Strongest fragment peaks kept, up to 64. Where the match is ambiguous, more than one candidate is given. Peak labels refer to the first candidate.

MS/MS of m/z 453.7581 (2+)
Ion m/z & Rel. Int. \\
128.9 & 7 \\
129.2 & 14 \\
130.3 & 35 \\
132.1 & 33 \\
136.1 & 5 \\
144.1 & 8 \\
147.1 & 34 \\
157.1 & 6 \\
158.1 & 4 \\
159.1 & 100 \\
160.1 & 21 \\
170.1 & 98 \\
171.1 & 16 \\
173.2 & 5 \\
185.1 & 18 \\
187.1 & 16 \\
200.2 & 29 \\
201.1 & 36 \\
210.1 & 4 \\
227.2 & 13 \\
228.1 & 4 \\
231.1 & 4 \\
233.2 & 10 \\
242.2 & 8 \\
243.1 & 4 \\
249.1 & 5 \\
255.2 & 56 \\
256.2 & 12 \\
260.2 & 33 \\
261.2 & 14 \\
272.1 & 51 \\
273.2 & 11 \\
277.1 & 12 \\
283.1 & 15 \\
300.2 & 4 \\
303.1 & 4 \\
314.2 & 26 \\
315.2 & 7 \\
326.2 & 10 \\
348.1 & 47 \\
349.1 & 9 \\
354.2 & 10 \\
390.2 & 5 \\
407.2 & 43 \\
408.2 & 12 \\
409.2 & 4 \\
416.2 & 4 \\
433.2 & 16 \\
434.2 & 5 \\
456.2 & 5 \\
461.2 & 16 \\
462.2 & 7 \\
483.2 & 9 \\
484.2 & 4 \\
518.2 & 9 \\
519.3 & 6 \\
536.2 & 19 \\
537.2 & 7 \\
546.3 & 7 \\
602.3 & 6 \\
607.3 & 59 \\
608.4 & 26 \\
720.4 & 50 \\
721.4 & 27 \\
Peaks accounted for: y1 +K at 147.1, y2 +L at 260.2, y3 +F at 407.2, y4 +E at 536.2, y5 +A at 607.3, y6 +L at 720.4, b2 +WL at 300.2, y2-H2O at 242.2, y3-NH3 at 390.2, y4-H2O at 518.2, a2 at 272.1, y3+i at 408.2, y4+i at 537.2, y5+i at 608.4, y6+i at 721.4
What it could be:
1. WLAEFLK, 99%
Chemical formula: C46H67N9O10
Mass error: +0.6 ppm
Protein: Intracellular protease, PfpI family (Tery_2424, Q112D3)
Species: Trichodesmium erythraeum
Measured neutral mass: 905.502 Da
Residues the ladder does not order: none

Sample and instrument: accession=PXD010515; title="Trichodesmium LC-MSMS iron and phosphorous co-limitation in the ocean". organism=Trichodesmium erythraeum IMS101. Recorded for this sample: strain: IMS101. Enzyme: trypsin. For these measurements the instrument was Orbitrap Fusion. Fragment m/z values are accurate only to about 0.5.